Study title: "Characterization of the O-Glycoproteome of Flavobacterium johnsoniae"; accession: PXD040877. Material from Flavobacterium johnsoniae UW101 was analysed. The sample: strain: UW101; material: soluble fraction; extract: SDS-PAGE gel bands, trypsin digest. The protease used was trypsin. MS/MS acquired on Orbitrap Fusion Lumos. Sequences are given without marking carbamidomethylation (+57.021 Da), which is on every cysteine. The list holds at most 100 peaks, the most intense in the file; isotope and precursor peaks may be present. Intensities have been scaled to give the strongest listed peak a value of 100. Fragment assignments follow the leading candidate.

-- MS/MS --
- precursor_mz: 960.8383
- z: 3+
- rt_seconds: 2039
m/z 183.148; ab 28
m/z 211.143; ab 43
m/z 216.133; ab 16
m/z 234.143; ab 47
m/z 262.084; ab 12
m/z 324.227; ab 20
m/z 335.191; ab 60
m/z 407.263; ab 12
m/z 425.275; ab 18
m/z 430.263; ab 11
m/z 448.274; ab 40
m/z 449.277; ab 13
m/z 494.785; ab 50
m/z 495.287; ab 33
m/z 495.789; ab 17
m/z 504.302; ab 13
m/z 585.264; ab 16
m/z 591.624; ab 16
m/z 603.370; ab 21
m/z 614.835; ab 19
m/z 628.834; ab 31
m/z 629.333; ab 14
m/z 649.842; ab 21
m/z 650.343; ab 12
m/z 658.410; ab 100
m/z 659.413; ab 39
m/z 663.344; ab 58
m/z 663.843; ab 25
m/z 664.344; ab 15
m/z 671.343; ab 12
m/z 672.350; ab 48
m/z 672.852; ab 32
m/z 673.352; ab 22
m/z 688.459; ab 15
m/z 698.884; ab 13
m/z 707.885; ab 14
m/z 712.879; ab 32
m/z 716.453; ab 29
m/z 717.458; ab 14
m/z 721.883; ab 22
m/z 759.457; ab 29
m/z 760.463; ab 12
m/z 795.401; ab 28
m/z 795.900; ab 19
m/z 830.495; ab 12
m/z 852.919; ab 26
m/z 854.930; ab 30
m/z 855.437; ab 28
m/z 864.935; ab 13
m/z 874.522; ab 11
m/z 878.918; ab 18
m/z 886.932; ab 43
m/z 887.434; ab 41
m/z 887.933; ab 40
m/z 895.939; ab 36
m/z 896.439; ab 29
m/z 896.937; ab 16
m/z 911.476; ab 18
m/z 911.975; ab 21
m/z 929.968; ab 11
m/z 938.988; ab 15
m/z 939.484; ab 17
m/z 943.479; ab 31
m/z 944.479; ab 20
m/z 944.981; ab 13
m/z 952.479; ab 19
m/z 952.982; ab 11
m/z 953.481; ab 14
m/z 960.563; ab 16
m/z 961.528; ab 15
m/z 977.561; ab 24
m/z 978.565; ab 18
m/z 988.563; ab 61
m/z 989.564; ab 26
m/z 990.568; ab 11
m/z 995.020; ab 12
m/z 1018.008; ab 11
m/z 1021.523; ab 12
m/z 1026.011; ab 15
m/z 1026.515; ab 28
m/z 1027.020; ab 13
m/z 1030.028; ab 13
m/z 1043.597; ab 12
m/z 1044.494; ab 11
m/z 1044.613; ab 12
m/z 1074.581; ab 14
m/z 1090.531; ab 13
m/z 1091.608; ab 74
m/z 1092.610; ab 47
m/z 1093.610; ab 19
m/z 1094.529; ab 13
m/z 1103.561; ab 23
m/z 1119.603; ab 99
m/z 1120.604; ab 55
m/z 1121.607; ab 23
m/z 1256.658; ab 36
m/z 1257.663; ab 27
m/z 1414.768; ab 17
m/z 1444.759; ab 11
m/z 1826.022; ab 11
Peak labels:
internal PI-CO	183.148
internal PI	211.143
y2-H2O	216.133
y2	234.143
internal M[+15.9949]N	262.084
internal PLL	324.227
y3	335.191
internal TPLL	425.275
y4-H2O	430.263
y4	448.274
y4 M+1	449.277
b9++	494.785
b9++ M+1	495.287
b9++ M+2	495.789
b4	504.302
b5	603.370
b11++	628.834
b11++ M+1	629.333
y6	658.410
y6 M+1	659.413
b12-H2O++	663.344
b12-H2O++ M+1	663.843
b12-H2O++ M+2	664.344
b12++	672.350
b12++ M+1	672.852
b12++ M+2	673.352
a6	688.459
b13-H2O++	712.879
b6	716.453
b6 M+1	717.458
b13++	721.883
y7	759.457
y7 M+1	760.463
b14++	795.401
b14++ M+1	795.900
y8	830.495
b8	874.522
b16-H2O++	886.932
b16-H2O++ M+1	887.434
b16-H2O++ M+2	887.933
b16++	895.939
b16++ M+1	896.439
b16++ M+2	896.937
b17-H2O++	943.479
b17++	952.479
b17++ M+1	952.982
b17++ M+2	953.481
a9	960.563
y9	977.561
y9 M+1	978.565
b9	988.563
b9 M+1	989.564
b9 M+2	990.568
b18++	1026.011
b18++ M+1	1026.515
b18++ M+2	1027.020
a10	1091.608
a10 M+1	1092.610
a10 M+2	1093.610
b10	1119.603
b10 M+1	1120.604
b10 M+2	1121.607
b11	1256.658
b11 M+1	1257.663
Assignment: RPIHVISANMHSVM[+15.9949]NSIFATPLLTSK, 0.99
PTMs: oxidation on M14 | Elemental formula: C127H210N36O36S2 | Monoisotopic mass: 2879.5150 Da | Protein's organism: Flavobacterium johnsoniae | Neutral mass: 2879.493 Da | Order not fixed by the main ion series: R1-H4, S7-A8, N15-S16, P21-L22, S25-K26